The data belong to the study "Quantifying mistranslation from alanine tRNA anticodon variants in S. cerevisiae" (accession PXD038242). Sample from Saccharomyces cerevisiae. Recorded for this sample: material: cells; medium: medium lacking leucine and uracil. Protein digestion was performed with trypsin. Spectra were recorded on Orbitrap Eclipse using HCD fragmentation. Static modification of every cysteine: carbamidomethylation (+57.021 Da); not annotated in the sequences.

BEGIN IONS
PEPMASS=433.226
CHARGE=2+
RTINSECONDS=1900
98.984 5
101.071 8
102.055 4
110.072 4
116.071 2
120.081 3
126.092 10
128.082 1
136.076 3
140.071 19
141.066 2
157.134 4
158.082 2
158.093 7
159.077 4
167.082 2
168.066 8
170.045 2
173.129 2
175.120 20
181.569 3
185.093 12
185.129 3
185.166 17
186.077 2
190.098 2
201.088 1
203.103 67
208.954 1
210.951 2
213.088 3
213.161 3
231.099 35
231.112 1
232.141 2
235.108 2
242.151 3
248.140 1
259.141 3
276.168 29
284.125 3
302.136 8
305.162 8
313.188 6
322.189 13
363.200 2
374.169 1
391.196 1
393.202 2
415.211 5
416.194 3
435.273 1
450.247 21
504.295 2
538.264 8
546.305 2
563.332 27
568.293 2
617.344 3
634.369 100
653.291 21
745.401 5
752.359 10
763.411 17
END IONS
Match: IVDFDTR
Confidence: 99%
Elemental formula: C38H60N10O13; Protein: DNA replication licensing factor MCM4 (MCM4, P30665); Residues: 149-155; Organism: Saccharomyces cerevisiae; Observed mass: 864.437 Da; Order taken from the database: none
Fragment annotation: imm(F) 120.081 | y1-NH3 158.093 | y1 175.120 | a2 185.166 | b2 213.161 | y2-NH3 259.141 | y2 276.168 | y3-NH3 374.169 | y3 391.196 | y4 538.264 | y5 653.291 | y6 752.359
Further peaks fit a co-eluting peptide: TEALQFR [z=2] - b2 231.099 | b3 302.136 | y2 322.189 | y3 450.247 | y4 563.332 | y5 634.369 | y6 763.411